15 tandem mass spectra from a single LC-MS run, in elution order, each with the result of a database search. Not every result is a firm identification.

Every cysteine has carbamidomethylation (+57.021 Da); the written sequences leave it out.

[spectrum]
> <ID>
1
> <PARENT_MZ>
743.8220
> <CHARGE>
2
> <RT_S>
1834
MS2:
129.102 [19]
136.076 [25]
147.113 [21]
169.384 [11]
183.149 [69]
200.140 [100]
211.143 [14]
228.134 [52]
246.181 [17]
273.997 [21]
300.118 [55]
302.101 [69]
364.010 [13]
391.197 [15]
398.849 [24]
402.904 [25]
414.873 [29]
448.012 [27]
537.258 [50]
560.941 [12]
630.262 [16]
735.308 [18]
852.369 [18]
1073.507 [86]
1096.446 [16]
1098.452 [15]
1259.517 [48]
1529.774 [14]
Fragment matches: 147.113 = y1 +K; 852.369 = y7; 1096.446 = y9 +ED; 1259.517 = y10 +Y; 630.262 = y10^2+; 228.134 = b2 +NL; 391.197 = b3 +Y; 129.102 = y1-H2O; 200.140 = a2; 735.308 = precursor-NH3^2+; 302.101 = internal EDG; 136.076 = Imm-Y
Top hit: NLYEDGDEEM(+15.99)KK, 0.90
Explained intensity: 46%; Precursor neutral mass: 1485.629 Da

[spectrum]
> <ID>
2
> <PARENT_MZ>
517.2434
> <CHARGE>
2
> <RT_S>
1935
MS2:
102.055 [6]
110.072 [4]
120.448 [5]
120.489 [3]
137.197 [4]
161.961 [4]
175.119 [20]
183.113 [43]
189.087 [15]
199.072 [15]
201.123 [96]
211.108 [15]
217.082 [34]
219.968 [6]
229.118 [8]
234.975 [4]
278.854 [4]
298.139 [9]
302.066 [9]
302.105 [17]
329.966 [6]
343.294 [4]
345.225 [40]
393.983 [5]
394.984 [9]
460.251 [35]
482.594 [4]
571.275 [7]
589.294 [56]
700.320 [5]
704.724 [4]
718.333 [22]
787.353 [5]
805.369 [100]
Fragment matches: 175.119 = y1 +R; 345.225 = y3 +GL; 460.251 = y4 +D; 589.294 = y5 +E; 718.333 = y6 +E; 805.369 = y7 +S; 229.118 = b2 +EV; 700.320 = y6-H2O; 787.353 = y7-H2O; 211.108 = b2-H2O; 298.139 = b3-H2O; 102.055 = a1; 201.123 = a2; 189.087 = internal SE-CO; 199.072 = internal SE-H2O; 217.082 = internal SE
Top hit: EVSEEDGLR, 0.99
Explained intensity: 77%; Precursor neutral mass: 1032.472 Da

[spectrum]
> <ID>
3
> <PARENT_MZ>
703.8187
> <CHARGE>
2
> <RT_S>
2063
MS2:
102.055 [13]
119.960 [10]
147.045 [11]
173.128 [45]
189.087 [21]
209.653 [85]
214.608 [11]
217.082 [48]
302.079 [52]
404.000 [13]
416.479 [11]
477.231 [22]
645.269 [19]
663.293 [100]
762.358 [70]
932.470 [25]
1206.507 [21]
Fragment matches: 477.231 = y5; 663.293 = y7 +GE; 762.358 = y8 +V; 932.470 = y10 +AV; 217.082 = b2 +SE; 645.269 = b6; 189.087 = a2; 102.055 = Imm-E
Top hit: SEEEAVVGEGSDAK, 0.90
Explained intensity: 55%; Precursor neutral mass: 1405.623 Da

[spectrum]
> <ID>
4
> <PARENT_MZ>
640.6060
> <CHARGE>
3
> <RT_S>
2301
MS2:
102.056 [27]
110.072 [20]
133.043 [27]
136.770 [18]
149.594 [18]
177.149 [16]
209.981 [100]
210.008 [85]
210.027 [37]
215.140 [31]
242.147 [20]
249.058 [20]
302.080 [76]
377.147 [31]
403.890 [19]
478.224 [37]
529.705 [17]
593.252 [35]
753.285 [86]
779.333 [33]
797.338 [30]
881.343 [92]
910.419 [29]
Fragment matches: 478.224 = y4; 593.252 = y5 +D; 753.285 = y6 +C; 377.147 = y6^2+; 881.343 = y8 +GA; 797.338 = b8; 910.419 = b9 +L; 779.333 = b8-H2O; 102.056 = a1; 215.140 = a2; 110.072 = Imm-H; 133.043 = Imm-C(cam)
Top hit: ELSSHGDALEGACDDSTR, 0.90
Explained intensity: 53%; Precursor neutral mass: 1918.796 Da

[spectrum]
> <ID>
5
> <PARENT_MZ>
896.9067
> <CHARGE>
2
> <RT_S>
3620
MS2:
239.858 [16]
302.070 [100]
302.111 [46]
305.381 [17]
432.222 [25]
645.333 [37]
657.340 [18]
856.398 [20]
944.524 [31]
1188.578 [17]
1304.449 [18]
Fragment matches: 432.222 = y4; 645.333 = y6 +NV; 944.524 = y9 +SLV; 1188.578 = y11 +DE
Top hit: IDDNM(+15.99)DESLVNVEGAR, 0.90
Explained intensity: 32%; Precursor neutral mass: 1791.799 Da

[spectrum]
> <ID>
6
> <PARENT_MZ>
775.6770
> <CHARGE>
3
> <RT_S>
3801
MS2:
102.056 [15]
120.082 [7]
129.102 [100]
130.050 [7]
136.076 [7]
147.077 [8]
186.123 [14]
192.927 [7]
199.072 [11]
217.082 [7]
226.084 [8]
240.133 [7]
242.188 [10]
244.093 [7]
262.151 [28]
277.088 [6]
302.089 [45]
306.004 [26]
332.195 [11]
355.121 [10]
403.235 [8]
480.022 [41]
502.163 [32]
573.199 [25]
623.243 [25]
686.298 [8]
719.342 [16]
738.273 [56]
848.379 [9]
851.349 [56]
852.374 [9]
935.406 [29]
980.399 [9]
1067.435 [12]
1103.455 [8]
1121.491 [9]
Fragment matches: 262.151 = y2 +SR; 623.243 = y5 +MDD; 738.273 = y6 +D; 851.349 = y7 +I; 980.399 = y8 +E; 1067.435 = y9 +S; 242.188 = b2 +KL; 102.056 = Imm-E
Top hit: KLPPISADECM(+15.99)SEIDMDDSR, 0.90
Explained intensity: 30%; Precursor neutral mass: 2324.009 Da

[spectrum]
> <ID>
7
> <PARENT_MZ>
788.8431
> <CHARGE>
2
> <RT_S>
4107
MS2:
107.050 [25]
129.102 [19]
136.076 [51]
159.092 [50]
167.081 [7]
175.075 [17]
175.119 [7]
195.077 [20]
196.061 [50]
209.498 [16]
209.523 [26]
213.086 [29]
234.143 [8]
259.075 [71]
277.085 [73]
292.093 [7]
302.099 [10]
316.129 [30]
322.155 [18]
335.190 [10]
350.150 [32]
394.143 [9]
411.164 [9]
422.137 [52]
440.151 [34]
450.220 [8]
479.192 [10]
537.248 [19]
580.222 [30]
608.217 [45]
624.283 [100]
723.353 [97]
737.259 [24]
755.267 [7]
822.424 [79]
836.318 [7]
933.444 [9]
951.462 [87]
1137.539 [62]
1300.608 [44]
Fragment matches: 234.143 = y2 +SK; 335.190 = y3 +T; 450.220 = y4 +D; 537.248 = y5 +S; 624.283 = y6 +S; 723.353 = y7 +V; 822.424 = y8 +V; 951.462 = y9 +E; 1137.539 = y10 +W; 1300.608 = y11 +Y; 277.085 = b2 +EM(+15.99); 440.151 = b3 +Y; 755.267 = b5 +WE; 129.102 = y1-H2O; 933.444 = y9-H2O; 213.086 = b2-CH4SO; 259.075 = b2-H2O; 422.137 = b3-H2O; 608.217 = b4-H2O; 737.259 = b5-H2O; 836.318 = b6-H2O; 316.129 = internal WE; 322.155 = internal YW-CO; 350.150 = internal YW; 479.192 = internal YWE; 136.076 = Imm-Y; 159.092 = Imm-W
Top hit: EM(+15.99)YWEVVSSDTSK, 0.99
Explained intensity: 82%; Precursor neutral mass: 1575.672 Da

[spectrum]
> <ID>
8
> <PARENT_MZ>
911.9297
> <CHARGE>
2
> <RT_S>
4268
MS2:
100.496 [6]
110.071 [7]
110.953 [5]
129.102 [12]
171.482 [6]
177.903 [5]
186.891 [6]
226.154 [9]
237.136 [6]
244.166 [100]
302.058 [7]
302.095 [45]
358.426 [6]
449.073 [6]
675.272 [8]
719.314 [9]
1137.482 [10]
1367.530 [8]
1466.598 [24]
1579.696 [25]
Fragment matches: 244.166 = y2 +PK; 719.314 = b6; 1367.530 = b12; 1466.598 = b13 +V; 1579.696 = b14 +I; 129.102 = y1-H2O; 226.154 = y2-H2O; 675.272 = b12-H2O^2+; 110.071 = Imm-H
Top hit: HGFTFESDTDTEVIPK, 0.90
Explained intensity: 65%; Precursor neutral mass: 1821.845 Da

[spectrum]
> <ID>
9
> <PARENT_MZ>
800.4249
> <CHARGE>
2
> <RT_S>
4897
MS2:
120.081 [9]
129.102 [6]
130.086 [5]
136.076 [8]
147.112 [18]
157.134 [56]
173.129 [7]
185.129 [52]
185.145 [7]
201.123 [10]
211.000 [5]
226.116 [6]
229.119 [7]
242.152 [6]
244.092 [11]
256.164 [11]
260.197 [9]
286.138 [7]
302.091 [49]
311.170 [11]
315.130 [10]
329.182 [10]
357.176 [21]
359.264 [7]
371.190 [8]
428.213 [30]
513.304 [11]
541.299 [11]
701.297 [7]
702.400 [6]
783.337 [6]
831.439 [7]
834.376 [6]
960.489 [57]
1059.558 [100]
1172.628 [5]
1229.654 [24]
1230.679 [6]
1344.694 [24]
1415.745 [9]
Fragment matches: 147.112 = y1 +K; 260.197 = y2 +I; 359.264 = y3 +V; 702.400 = y6 +DEV; 831.439 = y7 +E; 960.489 = y8 +E; 1059.558 = y9 +V; 1172.628 = y10 +I; 1229.654 = y11 +G; 1344.694 = y12 +D; 1415.745 = y13 +A; 185.129 = b2 +AL; 256.164 = b3 +A; 371.190 = b4 +D; 428.213 = b5 +G; 541.299 = b6 +I; 129.102 = y1-H2O; 130.086 = y1-NH3; 157.134 = a2; 513.304 = a6; 201.123 = internal VE-CO; 229.119 = internal VE; 244.092 = internal ADG; 286.138 = internal DGI; 357.176 = internal LADG
Top hit: ALADGIVEEDEVVIK, 0.99
Explained intensity: 77%; Precursor neutral mass: 1598.835 Da

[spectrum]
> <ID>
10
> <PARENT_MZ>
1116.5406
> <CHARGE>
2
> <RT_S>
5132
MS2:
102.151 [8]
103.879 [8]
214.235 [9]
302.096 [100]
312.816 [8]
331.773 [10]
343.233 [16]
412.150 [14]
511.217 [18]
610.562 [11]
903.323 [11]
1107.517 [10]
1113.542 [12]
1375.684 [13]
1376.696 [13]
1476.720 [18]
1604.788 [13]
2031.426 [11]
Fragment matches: 343.233 = y3 +PVK; 1113.542 = y9; 1375.684 = y11 +YV; 1476.720 = y12 +T; 1604.788 = y13 +Q; 412.150 = b5-H2O; 511.217 = b6-H2O; 1107.517 = precursor-H2O^2+; 1376.696 = y11 iso1
Top hit: EGGADVVQTYVFWNGHEPVK, 0.90
Explained intensity: 42%; Precursor neutral mass: 2231.067 Da

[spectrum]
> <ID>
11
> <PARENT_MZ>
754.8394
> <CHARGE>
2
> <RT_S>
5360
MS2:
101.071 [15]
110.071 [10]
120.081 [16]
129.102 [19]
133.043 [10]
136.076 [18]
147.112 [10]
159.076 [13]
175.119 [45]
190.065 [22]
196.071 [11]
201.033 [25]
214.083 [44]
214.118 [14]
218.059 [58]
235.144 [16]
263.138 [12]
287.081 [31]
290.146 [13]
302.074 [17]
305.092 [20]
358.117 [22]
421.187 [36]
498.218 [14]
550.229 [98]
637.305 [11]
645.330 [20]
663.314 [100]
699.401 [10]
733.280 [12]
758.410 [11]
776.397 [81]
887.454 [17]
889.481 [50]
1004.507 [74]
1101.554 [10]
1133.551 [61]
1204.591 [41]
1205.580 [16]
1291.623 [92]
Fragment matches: 175.119 = y1 +R; 290.146 = y2 +D; 421.187 = y3 +M; 550.229 = y4 +E; 663.314 = y5 +L; 776.397 = y6 +L; 889.481 = y7 +L; 1004.507 = y8 +D; 1133.551 = y9 +E; 1204.591 = y10 +A; 1291.623 = y11 +S; 218.059 = b2 +GC; 305.092 = b3 +S; 733.280 = b7; 637.305 = y11-H2O^2+; 287.081 = b3-H2O; 358.117 = b4-H2O; 190.065 = a2; 159.076 = internal SA; 133.043 = Imm-C(cam)
Top hit: GCSAEDLLLEMDR, 0.50 or GCSAEDLLIEMDR, 0.50
These differ only by I and L, which have the same mass.
Precursor neutral mass: 1507.664 Da

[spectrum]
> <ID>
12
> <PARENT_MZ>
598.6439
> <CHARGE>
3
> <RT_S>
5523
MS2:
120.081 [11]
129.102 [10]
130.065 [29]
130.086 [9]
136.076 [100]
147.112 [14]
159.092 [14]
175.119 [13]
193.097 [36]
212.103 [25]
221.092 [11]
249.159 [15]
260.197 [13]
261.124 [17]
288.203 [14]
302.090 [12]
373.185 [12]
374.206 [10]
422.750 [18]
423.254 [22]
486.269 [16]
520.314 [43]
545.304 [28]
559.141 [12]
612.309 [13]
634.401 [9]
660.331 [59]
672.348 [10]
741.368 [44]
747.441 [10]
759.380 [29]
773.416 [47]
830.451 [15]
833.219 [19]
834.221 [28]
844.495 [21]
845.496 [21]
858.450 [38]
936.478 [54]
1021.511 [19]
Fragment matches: 175.119 = y1 +R; 288.203 = y2 +I; 545.304 = y4 +QE; 660.331 = y5 +D; 773.416 = y6 +L; 936.478 = y7 +Y; 373.185 = b3 +RTD; 486.269 = b4 +L; 672.348 = b5 +W; 759.380 = b6 +S; 858.450 = b7 +V; 1021.511 = b8 +Y; 741.368 = b6-H2O; 830.451 = a7; 136.076 = Imm-Y; 159.092 = Imm-W
Top hit: RTDLWSVYLDQEIR, 0.99
Explained intensity: 54%; Precursor neutral mass: 1792.910 Da

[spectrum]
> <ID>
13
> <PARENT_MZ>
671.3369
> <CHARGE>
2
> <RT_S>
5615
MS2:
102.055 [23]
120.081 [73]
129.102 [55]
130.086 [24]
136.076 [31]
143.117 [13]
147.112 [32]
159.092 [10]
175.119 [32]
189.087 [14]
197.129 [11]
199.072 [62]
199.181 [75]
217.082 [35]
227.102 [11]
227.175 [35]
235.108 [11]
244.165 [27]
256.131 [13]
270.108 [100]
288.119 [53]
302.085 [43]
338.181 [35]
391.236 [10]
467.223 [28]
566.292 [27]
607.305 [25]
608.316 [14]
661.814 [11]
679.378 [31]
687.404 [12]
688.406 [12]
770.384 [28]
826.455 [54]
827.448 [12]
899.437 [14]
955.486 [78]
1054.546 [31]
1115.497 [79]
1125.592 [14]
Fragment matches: 175.119 = y1 +R; 338.181 = y2 +Y; 467.223 = y3 +E; 566.292 = y4 +V; 679.378 = y5 +L; 955.486 = y7 +EF; 1054.546 = y8 +V; 1125.592 = y9 +A; 217.082 = b2 +DT; 288.119 = b3 +A; 199.072 = b2-H2O; 270.108 = b3-H2O; 189.087 = a2; 102.055 = Imm-E; 120.081 = Imm-F; 136.076 = Imm-Y
Top hit: DTAVEFLVEYR, 0.99
Explained intensity: 51%; Precursor neutral mass: 1340.659 Da

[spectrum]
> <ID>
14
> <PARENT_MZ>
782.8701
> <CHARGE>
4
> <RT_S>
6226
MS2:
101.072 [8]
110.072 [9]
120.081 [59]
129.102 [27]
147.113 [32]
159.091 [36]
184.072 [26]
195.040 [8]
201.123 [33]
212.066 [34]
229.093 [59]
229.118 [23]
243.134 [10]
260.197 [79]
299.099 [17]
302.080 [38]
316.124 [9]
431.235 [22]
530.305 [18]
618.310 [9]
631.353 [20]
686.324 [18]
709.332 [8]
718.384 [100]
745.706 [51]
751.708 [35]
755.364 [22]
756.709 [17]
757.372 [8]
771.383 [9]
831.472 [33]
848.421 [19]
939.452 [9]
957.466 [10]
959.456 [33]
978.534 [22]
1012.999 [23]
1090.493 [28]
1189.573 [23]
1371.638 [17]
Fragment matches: 147.113 = y1 +K; 260.197 = y2 +L; 618.310 = y6; 755.364 = y7 +H; 959.456 = y9 +GF; 1090.493 = y10 +M; 1189.573 = y11 +V; 709.332 = y13^2+ +DI; 229.093 = b2 +NN; 316.124 = b3 +S; 129.102 = y1-H2O; 212.066 = b2-NH3; 299.099 = b3-NH3; 201.123 = internal DI-CO; 229.118 = internal DI; 101.072 = Imm-Q; 110.072 = Imm-H; 120.081 = Imm-F; 159.091 = Imm-W
Top hit: NNSQQFVSHINQWQDIVMGFHADGDLK, 0.90
Explained intensity: 52%; Precursor neutral mass: 3127.451 Da
Likely also present: ELVKDDAWLDGEFISTVQQR/3 at m/z 783.73, with 243.134 = b2; 431.235 = y3; 530.305 = y4; 631.353 = y5; 718.384 = y6; 771.383 = b7; 831.472 = y7; 957.466 = b8; 978.534 = y8; 1371.638 = b12

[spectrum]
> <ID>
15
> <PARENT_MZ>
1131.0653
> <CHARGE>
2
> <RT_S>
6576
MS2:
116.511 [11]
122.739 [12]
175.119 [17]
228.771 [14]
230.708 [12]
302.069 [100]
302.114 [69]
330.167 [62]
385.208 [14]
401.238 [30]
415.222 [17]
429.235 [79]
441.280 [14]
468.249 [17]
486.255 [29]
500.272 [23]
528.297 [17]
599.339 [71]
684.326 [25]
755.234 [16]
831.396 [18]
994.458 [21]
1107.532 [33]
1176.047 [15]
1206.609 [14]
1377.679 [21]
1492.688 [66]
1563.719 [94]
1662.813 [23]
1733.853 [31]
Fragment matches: 468.249 = y4; 684.326 = y6 +TD; 831.396 = y7 +F; 994.458 = y8 +Y; 1107.532 = y9 +L; 1206.609 = y10 +V; 1377.679 = y12 +NG; 1492.688 = y13 +D; 1563.719 = y14 +A; 1662.813 = y15 +V; 1733.853 = y16 +A; 330.167 = b3 +LTD; 429.235 = b4 +V; 528.297 = b5 +V; 599.339 = b6 +A; 401.238 = a4; 385.208 = internal DVVA; 415.222 = internal TDVV
Top hit: LTDVVAVADNGVLYFTDASYK, 0.99
Explained intensity: 66%; Precursor neutral mass: 2260.116 Da

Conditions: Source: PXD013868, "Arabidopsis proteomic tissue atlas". Species of origin: Arabidopsis thaliana. Sample conditions: strain: Columbia-0; genotype: wild type. Digestion: trypsin. For these measurements the instrument was Q Exactive HF and fragmentation was done by HCD.